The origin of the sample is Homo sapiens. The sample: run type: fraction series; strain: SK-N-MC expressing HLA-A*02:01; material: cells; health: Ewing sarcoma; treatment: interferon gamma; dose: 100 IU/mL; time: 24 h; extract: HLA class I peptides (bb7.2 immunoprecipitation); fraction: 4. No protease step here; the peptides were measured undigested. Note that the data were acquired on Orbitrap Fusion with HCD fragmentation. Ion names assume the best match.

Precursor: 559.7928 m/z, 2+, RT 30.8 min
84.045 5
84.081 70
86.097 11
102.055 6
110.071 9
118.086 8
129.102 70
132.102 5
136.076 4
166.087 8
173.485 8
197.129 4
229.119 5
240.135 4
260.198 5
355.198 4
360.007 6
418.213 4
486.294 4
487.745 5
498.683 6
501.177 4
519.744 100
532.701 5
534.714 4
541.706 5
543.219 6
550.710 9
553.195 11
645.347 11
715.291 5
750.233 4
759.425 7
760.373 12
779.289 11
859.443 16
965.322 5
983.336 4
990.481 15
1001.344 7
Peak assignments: y1 +V at 118.086; y5 at 645.347; y6 +D at 760.373; y7 +V at 859.443; y8 +M at 990.481; imm(K-17) at 84.081; imm(H) at 110.071
Plausible peptides: {"KMVDSFHRV": "90%"}
Modifications: none; Elemental formula: C49H79N15O13S; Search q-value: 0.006; Protein's organism: Homo sapiens; Observed mass: 1117.571 Da